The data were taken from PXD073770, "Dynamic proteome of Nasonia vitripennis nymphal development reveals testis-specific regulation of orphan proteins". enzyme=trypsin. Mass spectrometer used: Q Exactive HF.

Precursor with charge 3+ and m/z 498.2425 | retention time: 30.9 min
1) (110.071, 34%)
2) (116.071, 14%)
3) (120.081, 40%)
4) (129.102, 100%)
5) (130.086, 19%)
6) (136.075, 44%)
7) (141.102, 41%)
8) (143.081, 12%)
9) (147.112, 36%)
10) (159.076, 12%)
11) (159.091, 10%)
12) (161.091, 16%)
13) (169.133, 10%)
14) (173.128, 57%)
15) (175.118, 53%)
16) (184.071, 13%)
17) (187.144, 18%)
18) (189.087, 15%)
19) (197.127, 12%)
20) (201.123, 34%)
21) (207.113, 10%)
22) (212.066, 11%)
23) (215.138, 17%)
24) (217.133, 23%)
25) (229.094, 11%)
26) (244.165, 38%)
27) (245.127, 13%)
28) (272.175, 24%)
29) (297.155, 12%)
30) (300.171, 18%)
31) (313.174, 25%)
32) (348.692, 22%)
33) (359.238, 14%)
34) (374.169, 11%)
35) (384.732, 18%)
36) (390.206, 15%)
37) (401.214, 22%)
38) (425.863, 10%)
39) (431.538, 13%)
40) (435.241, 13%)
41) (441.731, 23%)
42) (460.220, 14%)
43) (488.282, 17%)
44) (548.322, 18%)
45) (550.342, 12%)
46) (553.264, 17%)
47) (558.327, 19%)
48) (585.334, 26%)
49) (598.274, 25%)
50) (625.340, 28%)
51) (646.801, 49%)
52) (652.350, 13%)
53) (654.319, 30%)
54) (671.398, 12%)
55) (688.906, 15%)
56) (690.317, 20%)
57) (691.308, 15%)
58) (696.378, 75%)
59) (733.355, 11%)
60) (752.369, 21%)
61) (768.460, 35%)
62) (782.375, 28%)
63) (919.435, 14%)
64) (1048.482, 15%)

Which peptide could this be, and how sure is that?
ISPFEHQTYSQR
ID confidence: secure, 99%
Other candidates: n/a

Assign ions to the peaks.
110.071  immonium H
120.081  immonium F
136.075  immonium Y
173.128  a(2)+
175.118  y(1)+
201.123  b(2)+
374.169  internal-PFE
390.206  y(3)+
431.538  y(10)+++
460.220  y(7)++
553.264  y(4)+
598.274  y(9)++
646.801  y(10)++
654.319  y(5)+
690.317  y(11)++
782.375  y(6)+
919.435  y(7)+
1048.482  y(8)+